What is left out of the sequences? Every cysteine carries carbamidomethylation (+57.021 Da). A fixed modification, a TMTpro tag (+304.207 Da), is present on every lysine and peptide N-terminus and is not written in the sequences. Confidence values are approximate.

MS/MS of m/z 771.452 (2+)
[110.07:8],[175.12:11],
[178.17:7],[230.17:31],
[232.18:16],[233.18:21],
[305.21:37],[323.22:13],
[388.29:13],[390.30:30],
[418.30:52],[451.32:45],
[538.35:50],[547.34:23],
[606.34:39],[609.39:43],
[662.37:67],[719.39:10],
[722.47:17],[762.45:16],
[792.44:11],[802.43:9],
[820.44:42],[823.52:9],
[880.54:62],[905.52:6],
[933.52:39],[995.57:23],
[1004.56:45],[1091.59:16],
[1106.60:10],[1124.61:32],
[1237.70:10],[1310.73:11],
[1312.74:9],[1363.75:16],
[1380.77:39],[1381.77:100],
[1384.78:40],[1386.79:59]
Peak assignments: 305.21 [tag ion], 390.30 [a1], 418.30 [b1], 451.32 [y1], 538.35 [y2], 547.34 [b2], 609.39 [y3], 662.37 [b3], 719.39 [b4], 722.47 [y4], 762.45 [prec-H2O^2+], 792.44 [a5], 802.43 [b5-H2O], 820.44 [b5], 823.52 [y5], 880.54 [y6], 905.52 [a6], 933.52 [b6], 995.57 [y7], 1004.56 [b7], 1091.59 [b8], 1106.60 [y8-H2O], 1124.61 [y8]
Likeliest peptide: IEDGTLASK 0.99
Modified residues: only the fixed ones
Elemental formula: C55[13C]14H118N12[15N]4O22
Monoisotopic mass: 1540.8958 Da
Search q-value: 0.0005
Source protein: Apolipoprotein B-100 (APOB, P04114)
Position in protein: 3936-3944

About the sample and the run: Sample source (organism): Homo sapiens. Peptides were generated by digestion with trypsin. These are HCD spectra acquired on Orbitrap Exploris 480.